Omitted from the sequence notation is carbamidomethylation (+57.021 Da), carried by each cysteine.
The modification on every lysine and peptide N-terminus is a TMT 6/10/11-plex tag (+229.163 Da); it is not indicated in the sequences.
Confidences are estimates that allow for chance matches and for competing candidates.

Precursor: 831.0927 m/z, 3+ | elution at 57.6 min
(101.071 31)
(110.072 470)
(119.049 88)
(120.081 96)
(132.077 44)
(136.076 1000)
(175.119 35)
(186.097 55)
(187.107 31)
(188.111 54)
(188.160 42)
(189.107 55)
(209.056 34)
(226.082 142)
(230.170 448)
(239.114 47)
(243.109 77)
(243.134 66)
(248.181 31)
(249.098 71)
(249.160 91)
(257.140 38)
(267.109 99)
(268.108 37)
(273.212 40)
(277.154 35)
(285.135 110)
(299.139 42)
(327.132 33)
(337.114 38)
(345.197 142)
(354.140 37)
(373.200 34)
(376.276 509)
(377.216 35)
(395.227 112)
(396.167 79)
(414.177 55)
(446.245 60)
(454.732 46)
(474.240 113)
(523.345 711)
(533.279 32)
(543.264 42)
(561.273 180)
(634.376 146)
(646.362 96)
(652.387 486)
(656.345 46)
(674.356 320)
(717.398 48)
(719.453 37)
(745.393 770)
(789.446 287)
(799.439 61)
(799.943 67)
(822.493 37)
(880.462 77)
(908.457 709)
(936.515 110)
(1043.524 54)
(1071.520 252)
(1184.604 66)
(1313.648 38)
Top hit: DESLAYYIENQFHEFK
Estimated probability: 0.99
Modifications: only the fixed ones; Formula: C110[13C]8H169N23[15N]2O34; Theoretical neutral mass: 2490.2473 Da; Explained intensity: 88%; Cleavages seen: 14 of 15; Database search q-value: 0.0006; Measured neutral mass: 2490.256 Da
Annotation: 101.071: Q immonium | 110.072: H immonium | 120.081: F immonium | 136.076: Y immonium | 230.170: tag ion | 239.114: int(HE-CO) | 243.109: int(NQ) | 243.134: int(IE) | 249.098: int(HE-H2O) | 249.160: int(YI-CO) | 257.140: int(FH-CO) | 267.109: int(HE) | 277.154: int(YI) | 285.135: int(FH) | 299.139: int(YY-CO) | 327.132: int(YY) | 345.197: b1 | 376.276: y1 | 395.227: y4++ | 396.167: int(FHE-H2O) | 414.177: int(FHE) | 446.245: a2 | 474.240: b2 | 523.345: y2 | 533.279: a3 | 543.264: b3-H2O | 561.273: b3 | 634.376: y3-H2O | 646.362: a4 | 652.387: y3 | 656.345: b4-H2O | 674.356: b4 | 717.398: a5 | 745.393: b5 | 789.446: y4 | 880.462: a6 | 908.457: b6 | 936.515: y5 | 1043.524: a7 | 1071.520: b7 | 1184.604: b8 | 1313.648: b9

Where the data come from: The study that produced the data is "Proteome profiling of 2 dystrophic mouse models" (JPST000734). Source organism: Mus musculus. Sample details: strain: C57BL/6 background; material: tibialis anterior muscle; health: mixed: healthy and Duchenne muscular dystrophy models; time: 16 weeks of age; multiplexed genotypes: wild type, mdx, mdx52 (3 mice each); fraction: IEF fraction 37. The digestion used trypsin. The peptide ions were fragmented by HCD; the mass spectrometer was Q Exactive.